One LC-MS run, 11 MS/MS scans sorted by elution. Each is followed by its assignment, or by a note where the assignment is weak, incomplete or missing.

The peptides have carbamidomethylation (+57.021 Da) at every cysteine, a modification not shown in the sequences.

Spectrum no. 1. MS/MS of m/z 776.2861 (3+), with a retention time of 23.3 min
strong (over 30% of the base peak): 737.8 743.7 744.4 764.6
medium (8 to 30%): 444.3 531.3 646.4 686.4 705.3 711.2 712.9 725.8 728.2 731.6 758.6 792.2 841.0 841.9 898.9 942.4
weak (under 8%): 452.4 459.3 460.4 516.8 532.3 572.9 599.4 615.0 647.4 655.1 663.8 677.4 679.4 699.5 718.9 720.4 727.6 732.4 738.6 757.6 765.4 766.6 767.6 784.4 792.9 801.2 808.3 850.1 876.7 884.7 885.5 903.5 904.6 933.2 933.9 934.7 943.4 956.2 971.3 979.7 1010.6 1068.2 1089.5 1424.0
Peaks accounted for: 444.3: y4+ | 459.3: b4+ | 516.8: y9++ | 531.3: y5+ | 532.3: y5+ M+1 | 599.4: b12-H3PO4++ | 646.4: y6+ | 647.4: y6+ M+1 | 663.8: b13-H3PO4++ | 686.4: b7-H3PO4+ or y12++ | 712.9: b13++ | 728.2: b14-H3PO4++ | 743.7: p-H3PO4+++ | 784.4: b7+ | 792.2: b15-H3PO4++ | 841.0: b15++ | 898.9: b16++ | 903.5: y8+ | 904.6: y8+ M+1 | 1089.5: y10+
Peptide: RQSSS[+79.9663]SAGDS[+79.9663]DGEQEDSPATR (unlikely, 15%); alternatively RQSSS[+79.9663]S[+79.9663]AGDSDGEQEDSPATR (unlikely, 15%); alternatively RQSS[+79.9663]S[+79.9663]SAGDSDGEQEDSPATR (unlikely, 10%); alternatively RQSSSS[+79.9663]AGDS[+79.9663]DGEQEDSPATR (unlikely, 10%); alternatively something else (possible, 50%)
The peaks do not settle the modification site.

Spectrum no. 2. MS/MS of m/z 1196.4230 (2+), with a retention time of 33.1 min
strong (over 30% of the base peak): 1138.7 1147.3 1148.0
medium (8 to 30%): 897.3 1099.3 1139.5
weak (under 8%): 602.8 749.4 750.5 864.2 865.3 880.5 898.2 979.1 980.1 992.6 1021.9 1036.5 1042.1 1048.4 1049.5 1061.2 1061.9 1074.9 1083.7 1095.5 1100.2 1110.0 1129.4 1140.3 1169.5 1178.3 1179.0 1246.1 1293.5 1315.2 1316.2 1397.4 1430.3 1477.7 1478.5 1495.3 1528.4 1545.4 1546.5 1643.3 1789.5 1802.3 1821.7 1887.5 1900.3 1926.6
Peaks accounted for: 864.2: y9+ | 865.3: y9+ M+1 | 897.3: b8+ | 898.2: b8+ M+1 | 1048.4: y11-H3PO4+ | 1099.3: b10+ | 1100.2: b10+ M+1 | 1110.0: y21++ | 1147.3: p-H3PO4++ | 1246.1: b11+ | 1397.4: y14-H3PO4+ | 1430.3: b13-H3PO4+ | 1495.3: y14+ | 1528.4: b13+ | 1545.4: b14-H3PO4+ | 1546.5: b14-H3PO4+ M+1 | 1643.3: b14+ | 1789.5: y18-H3PO4+ | 1926.6: y19-H3PO4+
Peptide: [+42.0106]-MHGHGGYDSDFS[+79.9663]DDEQGGGSSK (confident, 98%)

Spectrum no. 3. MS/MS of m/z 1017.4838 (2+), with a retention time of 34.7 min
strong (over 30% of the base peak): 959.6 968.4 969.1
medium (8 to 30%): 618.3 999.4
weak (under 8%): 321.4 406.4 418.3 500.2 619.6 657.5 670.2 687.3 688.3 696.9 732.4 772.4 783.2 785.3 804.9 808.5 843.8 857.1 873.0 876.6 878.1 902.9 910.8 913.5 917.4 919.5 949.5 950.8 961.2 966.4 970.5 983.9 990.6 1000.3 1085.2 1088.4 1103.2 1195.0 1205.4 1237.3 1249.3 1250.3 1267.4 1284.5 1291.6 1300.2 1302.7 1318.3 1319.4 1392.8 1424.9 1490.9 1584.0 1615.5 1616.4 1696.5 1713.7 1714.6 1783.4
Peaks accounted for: 618.3: y6+ | 687.3: y7-H3PO4+ | 688.3: y7-H3PO4+ M+1 | 732.4: b7+ | 785.3: y7+ | 804.9: y16-H3PO4++ | 913.5: y8+ | 968.4: p-H3PO4++ | 1249.3: b12+ | 1250.3: b12+ M+1 | 1291.6: y13-H3PO4+ | 1302.7: y12+ | 1318.3: b13-H3PO4+ | 1319.4: b13-H3PO4+ M+1 | 1615.5: b16-H3PO4+ | 1713.7: b16+ | 1714.6: b16+ M+1
Peptide: TLLSETSSQSSKS[+79.9663]PSLSSK (probable, 95%)

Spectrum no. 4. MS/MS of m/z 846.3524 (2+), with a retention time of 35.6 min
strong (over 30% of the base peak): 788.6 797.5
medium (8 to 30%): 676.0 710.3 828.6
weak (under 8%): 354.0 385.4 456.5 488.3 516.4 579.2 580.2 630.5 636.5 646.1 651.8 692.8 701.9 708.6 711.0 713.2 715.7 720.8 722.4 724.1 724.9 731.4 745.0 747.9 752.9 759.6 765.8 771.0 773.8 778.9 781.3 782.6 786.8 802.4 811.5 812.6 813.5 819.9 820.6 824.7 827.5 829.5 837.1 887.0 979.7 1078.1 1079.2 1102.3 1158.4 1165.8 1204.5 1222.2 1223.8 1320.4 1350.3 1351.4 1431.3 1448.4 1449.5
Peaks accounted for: 676.0: b13-H3PO4++ | 710.3: y13-H3PO4++ | 713.2: b7+ | 759.6: y13++ | 797.5: p-H3PO4++ | 1204.5: y11-H3PO4+ | 1320.4: b12+
Peptide: SSSKGS[+79.9663]VEEMMSQPK (possible, 50%); alternatively SSS[+79.9663]KGSVEEMMSQPK (possible, 40%); alternatively S[+79.9663]SSKGSVEEMMSQPK (unlikely, 5%)
The peaks do not settle the modification site.

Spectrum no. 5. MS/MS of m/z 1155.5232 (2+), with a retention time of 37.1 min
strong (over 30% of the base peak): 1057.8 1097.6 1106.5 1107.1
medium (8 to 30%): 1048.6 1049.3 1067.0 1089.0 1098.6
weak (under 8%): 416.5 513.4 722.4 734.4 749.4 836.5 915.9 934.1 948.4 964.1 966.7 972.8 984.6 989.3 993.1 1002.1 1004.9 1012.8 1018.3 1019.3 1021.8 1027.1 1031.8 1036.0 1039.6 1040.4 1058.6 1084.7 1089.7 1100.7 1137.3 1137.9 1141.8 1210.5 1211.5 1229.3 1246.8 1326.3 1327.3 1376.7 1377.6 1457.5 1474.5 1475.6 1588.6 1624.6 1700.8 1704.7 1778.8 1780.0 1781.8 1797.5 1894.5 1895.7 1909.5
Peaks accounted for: 984.6: y8+ | 1002.1: b9-H3PO4+ | 1021.8: y17++ | 1106.5: p-H3PO4++ | 1210.5: y10+ | 1211.5: y10+ M+1 | 1457.5: y12-NH3+ | 1474.5: y12+ | 1475.6: y12+ M+1 | 1588.6: y13+ | 1894.5: b16+
Peptide: TS[+79.9663]PLKDNPS[+79.9663]PEPQLDDIKR (likely, 80%); alternatively T[+79.9663]SPLKDNPS[+79.9663]PEPQLDDIKR (unlikely, 15%)
The peaks do not settle the modification site.

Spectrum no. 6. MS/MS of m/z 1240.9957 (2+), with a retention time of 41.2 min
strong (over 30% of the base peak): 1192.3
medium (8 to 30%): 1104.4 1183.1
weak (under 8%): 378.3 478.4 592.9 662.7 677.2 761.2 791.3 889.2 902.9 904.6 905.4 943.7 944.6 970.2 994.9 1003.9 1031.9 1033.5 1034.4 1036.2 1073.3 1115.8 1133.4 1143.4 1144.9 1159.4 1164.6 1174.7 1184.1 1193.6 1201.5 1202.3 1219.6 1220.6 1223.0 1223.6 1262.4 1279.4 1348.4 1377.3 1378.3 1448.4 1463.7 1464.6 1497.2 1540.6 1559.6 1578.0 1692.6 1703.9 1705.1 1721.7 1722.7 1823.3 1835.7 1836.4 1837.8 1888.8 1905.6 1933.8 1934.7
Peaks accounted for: 378.3: y4+ | 677.2: y7+ | 791.3: b7-H3PO4+ | 904.6: y9+ | 905.4: y9+ M+1 | 1033.5: y10+ | 1034.4: y10+ M+1 | 1104.4: y11+ | 1133.4: b9+ | 1164.6: b10-H3PO4+ | 1192.3: p-H3PO4++ | 1201.5: y12-H2O+ | 1219.6: y12+ | 1220.6: y12+ M+1 | 1279.4: b11-H3PO4+ | 1377.3: b11+ | 1378.3: b11+ M+1 | 1721.7: y16+ | 1722.7: y16+ M+1 | 1835.7: b16-H3PO4+ | 1933.8: b16+ | 1934.7: b16+ M+1
Peptide: SKFDS[+79.9663]DEEDEDAENLEAVSSGK (likely, 65%); alternatively S[+79.9663]KFDSDEEDEDAENLEAVSSGK (unlikely, 35%)
The peaks do not settle the modification site.

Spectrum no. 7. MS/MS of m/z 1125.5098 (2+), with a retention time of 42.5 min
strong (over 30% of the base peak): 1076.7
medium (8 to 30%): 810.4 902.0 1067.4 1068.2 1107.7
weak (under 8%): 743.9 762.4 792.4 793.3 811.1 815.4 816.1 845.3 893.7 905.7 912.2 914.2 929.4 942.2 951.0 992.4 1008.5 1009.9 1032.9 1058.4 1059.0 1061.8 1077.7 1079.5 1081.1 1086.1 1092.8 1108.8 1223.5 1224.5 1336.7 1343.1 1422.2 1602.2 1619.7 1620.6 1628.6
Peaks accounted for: 792.4: y7+ | 793.3: y7+ M+1 | 810.4: y16++ | 902.0: y18-H3PO4++ | 905.7: y8+ | 929.4: b9-H3PO4+ | 951.0: y18++ | 1067.4: b10-NH3+ | 1076.7: p-H3PO4++ | 1079.5: y10+ | 1223.5: y12+ | 1224.5: y12+ M+1 | 1336.7: y13+ | 1619.7: y16+ | 1620.6: y16+ M+1
Peptide: SFDNS[+79.9663]PGELGSSSLPTAGYKR (confident, 99%)

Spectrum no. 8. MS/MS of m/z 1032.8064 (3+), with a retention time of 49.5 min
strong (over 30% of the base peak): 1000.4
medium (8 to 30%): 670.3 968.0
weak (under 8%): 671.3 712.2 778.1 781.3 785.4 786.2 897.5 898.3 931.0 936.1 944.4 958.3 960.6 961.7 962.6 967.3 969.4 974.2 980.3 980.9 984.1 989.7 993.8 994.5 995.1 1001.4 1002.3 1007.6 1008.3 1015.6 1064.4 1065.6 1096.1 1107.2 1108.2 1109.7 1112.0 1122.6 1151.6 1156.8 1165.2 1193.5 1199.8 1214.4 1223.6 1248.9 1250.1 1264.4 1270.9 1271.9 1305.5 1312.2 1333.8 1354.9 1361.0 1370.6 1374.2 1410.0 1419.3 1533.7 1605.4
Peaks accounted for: 670.3: y6+ | 671.3: y6+ M+1 | 712.2: b6+ | 785.4: y7+ | 898.3: y8+ | 944.4: b16-H3PO4++ | 969.4: y9+ | 1000.4: p-H3PO4+++ | 1008.3: b8+ | 1165.2: b21-H3PO4++ | 1270.9: b23-H3PO4++ | 1605.4: b13+
Peptide: IKEEVLS[+79.9663]ES[+79.9663]ETEAHQDAAALDPDVVIK (possible, 55%); alternatively IKEEVLS[+79.9663]ESET[+79.9663]EAHQDAAALDPDVVIK (unlikely, 30%); alternatively IKEEVLSES[+79.9663]ET[+79.9663]EAHQDAAALDPDVVIK (unlikely, 10%)
The peaks do not settle the modification site.

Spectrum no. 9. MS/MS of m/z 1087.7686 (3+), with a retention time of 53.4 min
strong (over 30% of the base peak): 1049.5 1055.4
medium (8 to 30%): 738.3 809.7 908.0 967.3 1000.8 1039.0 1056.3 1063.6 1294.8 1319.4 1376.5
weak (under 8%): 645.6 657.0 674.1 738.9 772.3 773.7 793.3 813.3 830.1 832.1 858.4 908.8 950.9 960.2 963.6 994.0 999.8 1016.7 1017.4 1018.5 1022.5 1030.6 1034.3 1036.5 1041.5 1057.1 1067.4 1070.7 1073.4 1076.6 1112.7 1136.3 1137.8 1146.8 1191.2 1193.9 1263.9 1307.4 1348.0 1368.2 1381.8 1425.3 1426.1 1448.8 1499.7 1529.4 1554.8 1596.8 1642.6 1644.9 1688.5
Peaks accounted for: 738.3: y13++ or b12-H3PO4++ | 809.7: y15++ or b14-H3PO4++ | 960.2: y18++ | 967.3: y26-H3PO4+++ | 1039.0: b19-H3PO4++ | 1055.4: p-H3PO4+++ | 1294.8: y23++ | 1319.4: y24-H3PO4++ | 1368.2: y24++ | 1376.5: y25-H3PO4++
Peptide: YTFDFS[+79.9663]EEEDDDAAAADDSNDLEELKVK (probable, 85%); alternatively something else (unlikely, 15%)

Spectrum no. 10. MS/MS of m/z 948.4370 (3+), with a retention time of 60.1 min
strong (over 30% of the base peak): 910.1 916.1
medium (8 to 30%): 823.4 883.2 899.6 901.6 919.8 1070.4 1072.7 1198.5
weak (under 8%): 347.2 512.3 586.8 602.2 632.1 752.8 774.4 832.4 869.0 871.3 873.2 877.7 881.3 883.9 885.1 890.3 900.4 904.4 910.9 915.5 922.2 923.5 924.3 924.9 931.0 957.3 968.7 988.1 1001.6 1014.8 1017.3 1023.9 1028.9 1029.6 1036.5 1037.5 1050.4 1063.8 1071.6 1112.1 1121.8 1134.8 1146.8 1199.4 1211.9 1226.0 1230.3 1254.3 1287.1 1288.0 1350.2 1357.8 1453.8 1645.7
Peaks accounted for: 823.4: y14++ | 899.6: b23+++ | 916.1: p-H3PO4+++ | 957.3: b8+ | 1017.3: y17++ | 1036.5: y9-H3PO4+ | 1037.5: y9-H3PO4+ M+1 | 1070.4: b9+ | 1071.6: b9+ M+1 | 1072.7: b19-H3PO4++ or y19-H3PO4++ | 1198.5: b10+ | 1199.4: b10+ M+1 | 1645.7: y14+
Peptide: [-17.0265]-QTELFAHFIQPSAQKS[+79.9663]PTS[+79.9663]PLNMK (likely, 75%); alternatively [-17.0265]-QTELFAHFIQPSAQKS[+79.9663]PT[+79.9663]SPLNMK (unlikely, 10%); alternatively [-17.0265]-QTELFAHFIQPSAQKSPT[+79.9663]S[+79.9663]PLNMK (unlikely, 5%)
The peaks do not settle the modification site.

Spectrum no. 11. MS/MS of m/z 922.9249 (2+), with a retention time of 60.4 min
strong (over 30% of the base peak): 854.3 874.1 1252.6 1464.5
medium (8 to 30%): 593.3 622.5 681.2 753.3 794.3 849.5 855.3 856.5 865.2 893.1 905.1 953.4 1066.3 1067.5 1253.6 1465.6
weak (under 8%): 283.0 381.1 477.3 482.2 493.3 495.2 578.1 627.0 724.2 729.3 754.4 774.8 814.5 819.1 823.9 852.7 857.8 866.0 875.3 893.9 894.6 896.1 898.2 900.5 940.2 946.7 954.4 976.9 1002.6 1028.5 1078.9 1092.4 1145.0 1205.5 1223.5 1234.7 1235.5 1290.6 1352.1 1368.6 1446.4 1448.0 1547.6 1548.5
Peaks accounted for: 283.0: b3-H3PO4+ | 381.1: b3+ | 477.3: y8++ | 493.3: y4+ | 495.2: b5-H3PO4+ | 593.3: b5+ | 622.5: y5+ | 681.2: b6-H3PO4+ | 753.3: y6+ | 754.4: y6+ M+1 | 794.3: b7-H3PO4+ | 854.3: y7+ | 855.3: y7+ M+1 | 874.1: p-H3PO4++ | 953.4: y8+ | 954.4: y8+ M+1 | 1066.3: y9+ | 1092.4: b9+ | 1205.5: b10-H2O+ | 1223.5: b10+ | 1234.7: y10-H2O+ | 1252.6: y10+ | 1253.6: y10+ M+1 | 1368.6: b12-H3PO4+ | 1464.5: y12+ | 1465.6: y12+ M+1 | 1547.6: y13-H3PO4+ | 1548.5: y13-H3PO4+ M+1
Peptide: AKT[+79.9663]PDWLVTMENGFR (confident, 99%)

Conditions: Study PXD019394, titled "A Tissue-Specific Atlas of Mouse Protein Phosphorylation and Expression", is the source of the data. The sample under study is from Mus musculus. Sample conditions: run type: fraction series; material: testis; extract: phosphopeptides, SCX-IMAC enrichment; fraction: 8. The protease used was trypsin. For these measurements the instrument was LTQ Orbitrap and fragmentation was done by CID. Fragment masses are of low resolution, good to about 0.5 m/z.